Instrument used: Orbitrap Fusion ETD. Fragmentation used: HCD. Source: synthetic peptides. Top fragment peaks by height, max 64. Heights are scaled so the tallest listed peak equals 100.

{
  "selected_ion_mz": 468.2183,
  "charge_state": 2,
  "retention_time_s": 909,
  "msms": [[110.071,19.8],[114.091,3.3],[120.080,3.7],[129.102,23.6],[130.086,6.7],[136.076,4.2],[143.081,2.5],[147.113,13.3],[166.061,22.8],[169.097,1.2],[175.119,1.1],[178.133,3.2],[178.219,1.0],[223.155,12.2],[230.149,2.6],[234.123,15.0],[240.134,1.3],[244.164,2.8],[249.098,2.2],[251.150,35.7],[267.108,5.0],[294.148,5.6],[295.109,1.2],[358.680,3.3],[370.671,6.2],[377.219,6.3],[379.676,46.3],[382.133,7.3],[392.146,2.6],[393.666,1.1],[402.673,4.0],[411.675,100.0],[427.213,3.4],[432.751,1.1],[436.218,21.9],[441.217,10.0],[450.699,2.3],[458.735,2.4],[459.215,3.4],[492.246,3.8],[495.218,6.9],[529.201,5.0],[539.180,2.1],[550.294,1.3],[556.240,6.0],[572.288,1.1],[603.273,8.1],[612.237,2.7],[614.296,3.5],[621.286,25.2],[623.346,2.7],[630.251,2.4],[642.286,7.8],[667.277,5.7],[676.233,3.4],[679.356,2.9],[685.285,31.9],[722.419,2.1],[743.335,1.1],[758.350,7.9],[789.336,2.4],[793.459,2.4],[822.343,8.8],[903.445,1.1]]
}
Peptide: IHEDFM(ox)K
Match confidence: firm, 99%
PTMs: oxidation on M6; Precursor mass error: +0.2 ppm; Explained intensity: 80%; Observed mass: 934.422 Da; Peptide ends: one end was not made by the enzyme
Ions assigned:
| m/z | ion |
|---|---|
| 110.071 | imm. H |
| 120.080 | imm. F |
| 129.102 | y1-H2O |
| 130.086 | y1-NH3 |
| 147.113 | y1 |
| 223.155 | a2 |
| 230.149 | y2-CH4SO |
| 249.098 | internal HE-H2O |
| 251.150 | b2 |
| 267.108 | internal HE |
| 294.148 | y2 |
| 295.109 | internal FM(ox) |
| 377.219 | y3-CH4SO |
| 379.676 | y6-CH4SO++ |
| 382.133 | internal HED |
| 392.146 | internal EDF |
| 402.673 | y6-H2O++ |
| 411.675 | y6++ |
| 436.218 | precursor-CH4SO++ |
| 441.217 | y3 |
| 459.215 | precursor-H2O++ |
| 492.246 | y4-CH4SO |
| 495.218 | b4 |
| 529.201 | internal HEDF |
| 539.180 | internal EDFM(ox) |
| 556.240 | y4 |
| 614.296 | a5 |
| 621.286 | y5-CH4SO |
| 642.286 | b5 |
| 667.277 | y5-H2O |
| 685.285 | y5 |
| 758.350 | y6-CH4SO |
| 822.343 | y6 |